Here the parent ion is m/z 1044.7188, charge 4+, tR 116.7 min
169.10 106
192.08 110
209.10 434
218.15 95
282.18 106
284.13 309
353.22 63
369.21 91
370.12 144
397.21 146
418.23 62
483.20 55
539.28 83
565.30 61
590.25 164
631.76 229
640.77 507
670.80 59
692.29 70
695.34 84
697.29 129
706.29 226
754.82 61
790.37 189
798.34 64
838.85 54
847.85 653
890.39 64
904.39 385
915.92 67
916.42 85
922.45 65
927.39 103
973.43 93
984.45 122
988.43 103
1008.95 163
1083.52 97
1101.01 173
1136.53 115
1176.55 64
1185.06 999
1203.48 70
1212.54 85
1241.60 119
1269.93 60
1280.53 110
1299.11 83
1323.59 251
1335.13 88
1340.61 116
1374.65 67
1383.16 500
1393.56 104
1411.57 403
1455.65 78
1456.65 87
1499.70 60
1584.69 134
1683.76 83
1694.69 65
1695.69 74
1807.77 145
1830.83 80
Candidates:
1) AHC[+58.0055]LSEVEHDTMPADLPAIAADFVEDQEVC[+58.0055]KNYAEAK | 0.90
From protein: Albumin (Alb, P07724); Location: 311-347; Organism: Mus musculus
Labelled peaks: 169.10: internal-PA, 209.10: b2, 218.15: y2, 282.18: internal-LPA, 284.13: internal-PAD, 353.22: internal-PAIA, 370.12: b3, 397.21: internal-PADL, 418.23: y4, 483.20: b4, 539.28: internal-PAIAAD, 565.30: internal-PADLPA, 590.25: b10^2, 631.76: b11-H2O^2, 640.77: b11^2, 695.34: y6, 697.29: b12-H2O^2, 706.29: b12^2, 754.82: b13^2, 790.37: y21^3, 798.34: b7, 847.85: b15^2, 904.39: b16^2, 915.92: y15^2, 916.42: y15^2+i, 922.45: y25^3, 927.39: b8, 973.43: y16^2, 984.45: y8, 988.43: b18^2, 1008.95: y17^2, 1083.52: y9, 1101.01: y19^2, 1136.53: y20^2, 1176.55: y21-NH3^2, 1185.06: y21^2, 1241.60: y22^2, 1280.53: b11, 1299.11: y23^2, 1323.59: y11-NH3, 1340.61: y11, 1374.65: y25-NH3^2, 1383.16: y25^2, 1393.56: b12-H2O, 1411.57: b12, 1455.65: y12, 1456.65: y12+i, 1584.69: y13, 1683.76: y14, 1694.69: b15, 1695.69: b15+i, 1807.77: b16, 1830.83: y15

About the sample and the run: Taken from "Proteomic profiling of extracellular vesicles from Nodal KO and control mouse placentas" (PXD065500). The sample material stems from Mus musculus. Conditions of this sample: material: placental extracellular vesicles; time: embryonic day 10.5; extract: size exclusion chromatography EVs, gel band. Proteolysis was carried out with trypsin. The instrument in this experiment was Orbitrap Fusion.